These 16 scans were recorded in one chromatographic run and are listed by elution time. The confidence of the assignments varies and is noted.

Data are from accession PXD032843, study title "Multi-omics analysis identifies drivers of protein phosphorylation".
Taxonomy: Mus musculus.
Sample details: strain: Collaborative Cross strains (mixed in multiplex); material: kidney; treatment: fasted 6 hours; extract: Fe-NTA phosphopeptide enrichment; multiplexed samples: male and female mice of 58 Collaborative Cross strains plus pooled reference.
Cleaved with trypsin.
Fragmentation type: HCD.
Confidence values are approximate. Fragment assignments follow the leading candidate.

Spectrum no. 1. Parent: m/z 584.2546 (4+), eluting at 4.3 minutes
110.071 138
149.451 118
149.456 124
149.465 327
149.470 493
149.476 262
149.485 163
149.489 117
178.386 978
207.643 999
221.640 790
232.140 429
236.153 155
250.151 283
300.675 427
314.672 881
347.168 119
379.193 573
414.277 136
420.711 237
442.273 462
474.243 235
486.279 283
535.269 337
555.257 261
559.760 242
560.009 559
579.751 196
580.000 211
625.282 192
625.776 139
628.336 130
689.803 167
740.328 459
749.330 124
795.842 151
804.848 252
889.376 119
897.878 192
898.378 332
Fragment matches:
- immonium H, 110.071
- b1^2, 221.640
- y2, 232.140
- b2^2, 250.151
- b3^2, 314.672
- b4^2, 379.193
- a1, 414.277
- b5-18^2, 420.711
- b1, 442.273
- y5, 474.243
- precursor-98^4, 559.760
- precursor-98^4 13C, 560.009
- precursor-18^4, 579.751
- precursor-17^4, 580.000
- y11-98^2, 625.282
- y11-98^2 13C, 625.776
- b3, 628.336
- y12-98^2, 689.803
- y13-98^2, 740.328
- y14-98^2, 804.848
- y16-98^2, 897.878
- y16-98^2 13C, 898.378
Candidate peptides:
  (tmtpro)-HGEETEEERS(ph)YEGANGR | 75%
  (tmtpro)-HGEET(ph)EEERSYEGANGR | 20%
Protein: Secretogranin-1 (Chgb, P16014)

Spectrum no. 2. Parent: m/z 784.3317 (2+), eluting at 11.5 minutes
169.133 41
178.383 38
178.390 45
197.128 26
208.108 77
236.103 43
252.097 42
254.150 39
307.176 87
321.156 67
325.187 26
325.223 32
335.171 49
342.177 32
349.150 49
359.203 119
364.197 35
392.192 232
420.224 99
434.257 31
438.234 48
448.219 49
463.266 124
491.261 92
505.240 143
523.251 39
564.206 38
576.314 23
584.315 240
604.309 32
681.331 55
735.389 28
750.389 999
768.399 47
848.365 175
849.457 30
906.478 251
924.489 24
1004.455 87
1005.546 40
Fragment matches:
- int PV-28, 169.133
- int PV, 197.128
- int PVG, 254.150
- y3-17, 342.177
- y3, 359.203
- b6-98, 523.251
- b5, 564.206
- y5, 584.315
- y7-98, 750.389
- y7, 848.365
- y8-98, 849.457
- y9-98, 906.478
- y9, 1004.455
- y10-98, 1005.546
Candidate peptides:
  (ac)-ASS(ph)PVGVPS(ph)PQPSR | 65%
  (ac)-AS(ph)SPVGVPS(ph)PQPSR | 25%
Protein: Serine/threonine-protein kinase Sgk2 (Sgk2, Q9QZS5)

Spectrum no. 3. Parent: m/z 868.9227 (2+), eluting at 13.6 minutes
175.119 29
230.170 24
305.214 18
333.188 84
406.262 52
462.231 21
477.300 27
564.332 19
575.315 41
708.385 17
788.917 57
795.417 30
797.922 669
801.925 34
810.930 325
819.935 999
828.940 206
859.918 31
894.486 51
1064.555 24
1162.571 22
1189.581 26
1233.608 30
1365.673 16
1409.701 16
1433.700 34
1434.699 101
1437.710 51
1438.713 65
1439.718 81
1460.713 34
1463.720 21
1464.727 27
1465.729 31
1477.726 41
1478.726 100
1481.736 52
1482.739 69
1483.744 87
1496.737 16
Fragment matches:
- y1, 175.119
- whole tag, 305.214
- y3, 333.188
- b1, 406.262
- y4, 462.231
- b2, 477.300
- b3, 564.332
- y5, 575.315
- b5, 708.385
- b6, 795.417
- precursor-98^2, 819.935
- precursor-18^2, 859.918
- b7, 894.486
- b9-98, 1064.555
- y13-98, 1233.608
Candidate peptides:
  (tmtpro)-TASGSSVTS(ph)LEGTR | 75%
  (tmtpro)-TASGSSVT(ph)SLEGTR | 20%
Protein: Protein NDRG1 (Ndrg1, Q62433)

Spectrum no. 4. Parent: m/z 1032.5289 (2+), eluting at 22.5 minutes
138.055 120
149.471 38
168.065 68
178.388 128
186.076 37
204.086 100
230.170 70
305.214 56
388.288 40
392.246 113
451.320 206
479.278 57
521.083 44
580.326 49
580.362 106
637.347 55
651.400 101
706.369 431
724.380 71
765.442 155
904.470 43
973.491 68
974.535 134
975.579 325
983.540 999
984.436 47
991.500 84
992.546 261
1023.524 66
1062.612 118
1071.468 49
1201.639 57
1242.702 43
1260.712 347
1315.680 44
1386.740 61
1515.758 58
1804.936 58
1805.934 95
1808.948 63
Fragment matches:
- whole tag, 305.214
- b1, 392.246
- y1, 451.320
- b2, 479.278
- b3, 580.326
- y2, 580.362
- b4, 637.347
- y3, 651.400
- b5-98, 706.369
- y4, 765.442
- b7-98, 904.470
- y6, 975.579
- precursor-98^2, 983.540
- b7-18, 984.436
- b8-98, 991.500
- precursor-18^2, 1023.524
- y7, 1062.612
- b8-18, 1071.468
- b10-98, 1201.639
- y9-18, 1242.702
- y9, 1260.712
- b11-98, 1315.680
- b13-98, 1515.758
Candidate peptides:
  (tmtpro)-SSTGS(ph)PTSPINAEK(tmtpro) | 95%
Chemical formula: C72[13C]14H145N18[15N]4O33P
Matched intensity: 71%
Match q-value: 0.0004

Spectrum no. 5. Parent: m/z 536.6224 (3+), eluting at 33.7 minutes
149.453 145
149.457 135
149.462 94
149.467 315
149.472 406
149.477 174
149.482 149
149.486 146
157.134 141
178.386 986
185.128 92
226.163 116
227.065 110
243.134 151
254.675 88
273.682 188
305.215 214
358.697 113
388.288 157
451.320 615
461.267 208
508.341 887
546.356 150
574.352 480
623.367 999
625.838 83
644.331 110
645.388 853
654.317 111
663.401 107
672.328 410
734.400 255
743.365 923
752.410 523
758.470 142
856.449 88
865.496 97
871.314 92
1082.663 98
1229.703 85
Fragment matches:
- int LA-28, 157.134
- int LA, 185.128
- y1^2, 226.163
- int IE, 243.134
- y2^2, 254.675
- whole tag, 305.215
- y1, 451.320
- b2-98, 461.267
- y2, 508.341
- b3-98, 574.352
- y3, 623.367
- a3, 644.331
- b4-98, 645.388
- b3-18, 654.317
- b3, 672.328
- y4-18, 734.400
- b4, 743.365
- y4, 752.410
- b5-98, 758.470
- b5, 856.449
- y5, 865.496
Candidate peptides:
  (tmtpro)-S(ph)SLAIEDGK(tmtpro) | 60%
  (tmtpro)-SS(ph)LAIEDGK(tmtpro) | 40%
Protein: Pleckstrin homology domain-containing family G member 3 (Plekhg3, Q4VAC9)

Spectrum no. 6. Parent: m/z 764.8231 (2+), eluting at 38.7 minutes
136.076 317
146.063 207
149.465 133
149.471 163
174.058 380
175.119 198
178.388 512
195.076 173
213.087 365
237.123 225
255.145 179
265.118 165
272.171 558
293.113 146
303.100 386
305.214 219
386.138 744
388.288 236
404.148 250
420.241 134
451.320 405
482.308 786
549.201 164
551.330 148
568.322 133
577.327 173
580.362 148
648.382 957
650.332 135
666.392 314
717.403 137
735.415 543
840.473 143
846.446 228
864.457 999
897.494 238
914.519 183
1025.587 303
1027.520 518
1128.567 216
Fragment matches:
- immonium Y, 136.076
- a1, 146.063
- b1, 174.058
- y1, 175.119
- int TY-28, 237.123
- y2-17, 255.145
- int TY, 265.118
- y2, 272.171
- int YE, 293.113
- b2, 303.100
- b3-18, 386.138
- b3, 404.148
- y4, 482.308
- b4-18, 549.201
- y5-98, 551.330
- y6-98, 648.382
- y7-98, 735.415
- y8-98, 864.457
- y9-98, 1027.520
- y10-98, 1128.567
Candidate peptides:
  (ac)-METYESPS(ph)PLPR | 60%
  (ac)-METYES(ph)PSPLPR | 40%
Protein: Microprocessor complex subunit DGCR8 (Dgcr8, Q9EQM6)

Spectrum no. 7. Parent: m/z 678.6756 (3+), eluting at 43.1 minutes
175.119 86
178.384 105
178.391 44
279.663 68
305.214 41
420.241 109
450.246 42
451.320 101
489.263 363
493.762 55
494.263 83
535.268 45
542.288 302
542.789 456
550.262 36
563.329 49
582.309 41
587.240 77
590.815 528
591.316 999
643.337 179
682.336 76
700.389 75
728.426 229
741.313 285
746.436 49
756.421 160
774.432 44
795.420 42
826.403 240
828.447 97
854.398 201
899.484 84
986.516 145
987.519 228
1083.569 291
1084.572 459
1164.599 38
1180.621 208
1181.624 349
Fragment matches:
- y1, 175.119
- whole tag, 305.214
- b1, 420.241
- y8^2, 450.246
- b2-98, 489.263
- y9^2, 493.762
- y10^2, 542.288
- y4, 563.329
- b2, 587.240
- y11^2, 590.815
- b4-98, 643.337
- y5, 700.389
- b4, 741.313
- b5-98, 756.421
- a5, 826.403
- y7, 828.447
- b5, 854.398
- y8, 899.484
- y9, 986.516
- y10, 1083.569
- y11, 1180.621
Candidate peptides:
  (tmtpro)-DS(ph)PGIPPSAGAHQLFR | 99%
Chemical formula: C81[13C]7H138N23[15N]2O28P
Matched intensity: 51%
Protein: Ribosomal protein S6 kinase alpha-1 (Rps6ka1, P18653)

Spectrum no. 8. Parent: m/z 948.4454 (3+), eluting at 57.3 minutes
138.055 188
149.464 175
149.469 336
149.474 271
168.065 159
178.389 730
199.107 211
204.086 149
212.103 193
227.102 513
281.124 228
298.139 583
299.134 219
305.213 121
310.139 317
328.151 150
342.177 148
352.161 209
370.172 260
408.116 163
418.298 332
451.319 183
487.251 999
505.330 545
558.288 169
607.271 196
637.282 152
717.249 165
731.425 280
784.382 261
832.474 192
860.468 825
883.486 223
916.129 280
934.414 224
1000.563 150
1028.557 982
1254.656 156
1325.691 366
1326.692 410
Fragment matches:
- int PGG, 212.103
- int EPA, 298.139
- int PGGS, 299.134
- whole tag, 305.213
- int PET-18, 310.139
- int PET, 328.151
- int PGGSA, 370.172
- int PET(ph), 408.116
- b1, 418.298
- y6, 487.251
- b2, 505.330
- y7, 558.288
- b4, 731.425
- y9, 784.382
- a5, 832.474
- b5, 860.468
- a7, 1000.563
- b7, 1028.557
- b9, 1254.656
- b10, 1325.691
- b10 13C, 1326.692
Candidate peptides:
  (tmtpro)-LSPEEPAPEAPET(ph)PETPEAPGGSAV | 45%
  (tmtpro)-LSPEEPAPEAPETPET(ph)PEAPGGSAV | 45%
Protein: TSC22 domain family protein 3 (Tsc22d3, Q9Z2S7)

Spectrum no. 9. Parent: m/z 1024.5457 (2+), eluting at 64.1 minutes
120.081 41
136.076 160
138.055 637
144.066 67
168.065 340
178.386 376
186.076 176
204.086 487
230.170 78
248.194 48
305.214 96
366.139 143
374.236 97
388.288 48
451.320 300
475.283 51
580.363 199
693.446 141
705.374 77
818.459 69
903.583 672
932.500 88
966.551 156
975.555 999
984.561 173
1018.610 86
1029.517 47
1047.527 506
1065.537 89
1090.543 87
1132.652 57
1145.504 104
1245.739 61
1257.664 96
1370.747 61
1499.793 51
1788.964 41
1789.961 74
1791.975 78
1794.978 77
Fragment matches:
- whole tag, 305.214
- y1, 451.320
- b2-98, 475.283
- y2, 580.363
- y3, 693.446
- b4-98, 705.374
- b5-98, 818.459
- y5, 903.583
- b6-98, 932.500
- precursor-98^2, 975.555
- y6, 1018.610
- b7-98, 1047.527
- y7, 1132.652
- b7, 1145.504
- y8, 1245.739
- b9-98, 1257.664
- b10-98, 1370.747
- b11-98, 1499.793
Candidate peptides:
  (tmtpro)-S(ph)TTELNDPLIEK(tmtpro) | 90%
  (tmtpro)-ST(ph)TELNDPLIEK(tmtpro) | 5%
Chemical formula: C74[13C]14H149N16[15N]4O32P
Matched intensity: 51%
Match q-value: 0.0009
Protein: LIM domain only 7 (Lmo7, A0AAQ4VMW3)

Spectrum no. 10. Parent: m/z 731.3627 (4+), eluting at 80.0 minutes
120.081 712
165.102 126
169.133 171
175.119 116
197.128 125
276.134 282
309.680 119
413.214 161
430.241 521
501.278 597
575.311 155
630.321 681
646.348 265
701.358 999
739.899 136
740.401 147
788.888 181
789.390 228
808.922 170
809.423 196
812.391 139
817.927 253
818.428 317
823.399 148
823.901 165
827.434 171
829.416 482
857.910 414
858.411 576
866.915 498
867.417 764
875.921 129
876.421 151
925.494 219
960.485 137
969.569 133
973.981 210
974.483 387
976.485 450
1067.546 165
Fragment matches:
- immonium F, 120.081
- int PV-28, 169.133
- y1, 175.119
- int PV, 197.128
- int FQ, 276.134
- y4-17, 413.214
- y4, 430.241
- y5, 501.278
- b3-98, 575.311
- y6, 630.321
- b4-98, 646.348
- y7, 701.358
- b12-98^2, 739.899
- b12-98^2 13C, 740.401
- b12^2, 788.888
- b12^2 13C, 789.390
- y8-17, 812.391
- y8, 829.416
- b14-18^2, 866.915
- b14-18^2 13C, 867.417
- b14^2, 875.921
- b14^2 13C, 876.421
- b7-98, 969.569
- b16^2, 973.981
- b16^2 13C, 974.483
- y9, 976.485
- b7, 1067.546
Candidate peptides:
  (tmtpro)-SNS(ph)APLIHGLSDSSPVFQAEAPSAR | 65%
  (tmtpro)-S(ph)NSAPLIHGLSDSSPVFQAEAPSAR | 35%
Protein: P2R1A-PPP2R2A-interacting phosphatase regulator 1 (Pabir1, Q9DB52)

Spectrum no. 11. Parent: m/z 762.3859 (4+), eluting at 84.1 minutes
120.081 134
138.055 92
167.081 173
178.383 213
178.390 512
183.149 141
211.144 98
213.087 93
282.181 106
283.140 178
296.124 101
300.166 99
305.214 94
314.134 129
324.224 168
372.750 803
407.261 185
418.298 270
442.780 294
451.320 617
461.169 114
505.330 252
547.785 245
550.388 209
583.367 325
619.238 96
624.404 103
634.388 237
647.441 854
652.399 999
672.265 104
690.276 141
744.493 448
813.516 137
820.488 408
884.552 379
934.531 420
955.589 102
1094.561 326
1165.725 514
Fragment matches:
- immonium F, 120.081
- int PI-28, 183.149
- int PI, 211.144
- int PD, 213.087
- int API, 282.181
- int PAN, 283.140
- int PDT-18, 296.124
- whole tag, 305.214
- int PDT, 314.134
- y3^2, 324.224
- y4^2, 372.750
- y5-98^2, 407.261
- b1, 418.298
- y6-98^2, 442.780
- y1, 451.320
- int PDTM(ox), 461.169
- b2, 505.330
- y2, 550.388
- y9-98^2, 583.367
- int PDTM(ox)AS, 619.238
- a3, 624.404
- b3-18, 634.388
- y3, 647.441
- b3, 652.399
- y4, 744.493
- y5-98, 813.516
- b5, 820.488
- y6-98, 884.552
- b6, 934.531
- y7-98, 955.589
- b7, 1094.561
- y9-98, 1165.725
Candidate peptides:
  (tmtpro)-ISFPANC(cam)PDTM(ox)ASAPIAAS(ph)PPVK(tmtpro) | 99%
Chemical formula: C119[13C]14H215N28[15N]4O42PS2
Matched intensity: 86%
Protein: Actin filament-associated protein 1-like 2 (Afap1l2, Q5DTU0)

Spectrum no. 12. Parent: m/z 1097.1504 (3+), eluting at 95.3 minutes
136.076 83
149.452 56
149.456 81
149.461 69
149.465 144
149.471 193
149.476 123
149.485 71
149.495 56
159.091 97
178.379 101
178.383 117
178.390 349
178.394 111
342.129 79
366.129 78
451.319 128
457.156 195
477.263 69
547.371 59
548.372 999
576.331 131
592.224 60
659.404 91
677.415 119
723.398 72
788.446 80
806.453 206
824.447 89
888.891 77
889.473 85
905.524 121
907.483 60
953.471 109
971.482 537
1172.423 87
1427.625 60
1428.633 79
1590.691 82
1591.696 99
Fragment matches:
- immonium Y, 136.076
- immonium W, 159.091
- int PED, 342.129
- y1, 451.319
- int PEDD, 457.156
- b2, 477.263
- y2, 548.372
- b3, 576.331
- y3-18, 659.404
- y3, 677.415
- b4, 723.398
- y4-18, 788.446
- y4, 806.453
- b5, 824.447
- y5, 905.524
- b6-64, 907.483
- b6-18, 953.471
- b6, 971.482
- b10, 1427.625
- b10 13C, 1428.633
- b11, 1590.691
- b11 13C, 1591.696
Candidate peptides:
  (tmtpro)-GDVFTM(ox)PEDDYWS(ph)YDYVEEPK(tmtpro) | 50%
  (tmtpro)-GDVFTM(ox)PEDDYWSYDY(ph)VEEPK(tmtpro) | 25%
  (tmtpro)-GDVFTM(ox)PEDDYWSY(ph)DYVEEPK(tmtpro) | 20%
Protein: Vitronectin (Vtn, P29788)

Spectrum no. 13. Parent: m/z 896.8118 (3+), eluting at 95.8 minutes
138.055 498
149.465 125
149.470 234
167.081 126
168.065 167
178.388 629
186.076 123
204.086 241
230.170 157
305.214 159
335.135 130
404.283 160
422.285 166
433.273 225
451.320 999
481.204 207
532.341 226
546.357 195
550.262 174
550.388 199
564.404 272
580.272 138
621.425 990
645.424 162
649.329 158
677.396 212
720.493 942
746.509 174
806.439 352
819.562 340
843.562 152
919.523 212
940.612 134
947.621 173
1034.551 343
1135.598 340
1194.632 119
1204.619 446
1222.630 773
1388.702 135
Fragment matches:
- whole tag, 305.214
- b1, 433.273
- y1, 451.320
- b2, 546.357
- y2, 564.404
- y3, 621.425
- b3, 677.396
- y4, 720.493
- b4, 806.439
- y5, 819.562
- b5, 919.523
- y6, 947.621
- b6, 1034.551
- b7, 1135.598
- a8, 1194.632
- b8-18, 1204.619
- b8, 1222.630
- b10-98, 1388.702
Candidate peptides:
  (tmtpro)-QLMELDTSPS(ph)PSAQVVGLK(tmtpro) | 65%
  (tmtpro)-QLMELDTSPSPS(ph)AQVVGLK(tmtpro) | 15%
  (tmtpro)-QLMELDTS(ph)PSPSAQVVGLK(tmtpro) | 15%

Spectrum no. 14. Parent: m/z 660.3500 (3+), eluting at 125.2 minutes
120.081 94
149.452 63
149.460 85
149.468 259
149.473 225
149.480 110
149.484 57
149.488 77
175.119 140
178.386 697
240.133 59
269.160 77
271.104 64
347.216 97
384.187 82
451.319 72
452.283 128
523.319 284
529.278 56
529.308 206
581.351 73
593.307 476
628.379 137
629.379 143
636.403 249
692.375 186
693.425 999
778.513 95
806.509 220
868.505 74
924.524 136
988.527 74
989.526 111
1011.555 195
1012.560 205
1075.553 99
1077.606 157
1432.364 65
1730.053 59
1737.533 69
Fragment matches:
- immonium F, 120.081
- y1, 175.119
- b1, 452.283
- b2, 523.319
- y5-64, 529.308
- y5, 593.307
- y6-64, 628.379
- b3, 636.403
- y6, 692.375
- b4, 693.425
- a5, 778.513
- b5, 806.509
- y10-98, 988.527
- y11-98, 1075.553
Candidate peptides:
  (tmtpro)-FALGLSGGS(ph)LVSM(ox)LAR | 75%
  (tmtpro)-FALGLS(ph)GGSLVSM(ox)LAR | 20%

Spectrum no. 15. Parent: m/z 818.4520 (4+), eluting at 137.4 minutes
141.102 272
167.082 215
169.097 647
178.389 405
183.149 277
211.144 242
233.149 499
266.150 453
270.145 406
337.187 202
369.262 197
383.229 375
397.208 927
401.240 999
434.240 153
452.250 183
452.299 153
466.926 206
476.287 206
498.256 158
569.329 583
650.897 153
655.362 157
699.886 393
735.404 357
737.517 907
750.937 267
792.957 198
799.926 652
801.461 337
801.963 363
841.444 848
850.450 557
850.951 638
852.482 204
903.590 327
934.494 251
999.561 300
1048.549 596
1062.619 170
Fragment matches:
- int PA-28, 141.102
- int PA, 169.097
- int LP-28, 183.149
- int LP, 211.144
- y2, 233.149
- int PAP, 266.150
- int TPA, 270.145
- int PAPA, 337.187
- b1^2, 369.262
- y4-18, 383.229
- int PALD, 397.208
- y4, 401.240
- int PSVPA, 452.250
- b3-98^2, 452.299
- y6, 569.329
- b7-98^2, 650.897
- b6-18^2, 655.362
- b7^2, 699.886
- b8^2, 735.404
- b1, 737.517
- b9-98^2, 750.937
- b9^2, 799.926
- b10-98^2, 801.461
- b10-98^2 13C, 801.963
- b10-18^2, 841.444
- b10^2, 850.450
- b10^2 13C, 850.951
- y9, 852.482
- b3-98, 903.590
- b12^2, 934.494
- b14-98^2, 999.561
- b14^2, 1048.549
- y11, 1062.619
Candidate peptides:
  (tmtpro)-K(tmtpro)PS(ph)PTQAAETPALDLPLPSVPAPATL | 98%
Chemical formula: C133[13C]14H243N30[15N]4O46P
Matched intensity: 90%
Protein: Negative elongation factor B (Nelfb, Q8C4Y3)

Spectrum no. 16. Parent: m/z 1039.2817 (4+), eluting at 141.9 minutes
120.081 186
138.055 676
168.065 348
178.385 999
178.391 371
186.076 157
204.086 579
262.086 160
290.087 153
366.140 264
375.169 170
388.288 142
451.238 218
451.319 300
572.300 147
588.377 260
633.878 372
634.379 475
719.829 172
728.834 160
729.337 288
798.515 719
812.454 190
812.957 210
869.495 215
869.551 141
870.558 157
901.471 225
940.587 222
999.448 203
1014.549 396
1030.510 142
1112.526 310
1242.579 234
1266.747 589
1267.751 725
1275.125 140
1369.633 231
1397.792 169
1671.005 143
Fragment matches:
- y1, 451.319
- y2, 588.377
- y10^2, 633.878
- y10^2 13C, 634.379
- y4, 798.515
- y13^2, 812.454
- y13^2 13C, 812.957
- y5, 869.551
- y5 13C, 870.558
- b6-98, 901.471
- y6, 940.587
- b6, 999.448
- b7-98, 1014.549
- b7, 1112.526
- y10, 1266.747
- y10 13C, 1267.751
- b9, 1369.633
Candidate peptides:
  (tmtpro)-AAS(ph)QQEIEQSIETLNMLM(ox)LDLEPASAAAPLHK(tmtpro) | 50%
  (tmtpro)-AAS(ph)QQEIEQSIETLNM(ox)LMLDLEPASAAAPLHK(tmtpro) | 40%
Protein: Tensin-1 (Tns1, E9Q0S6)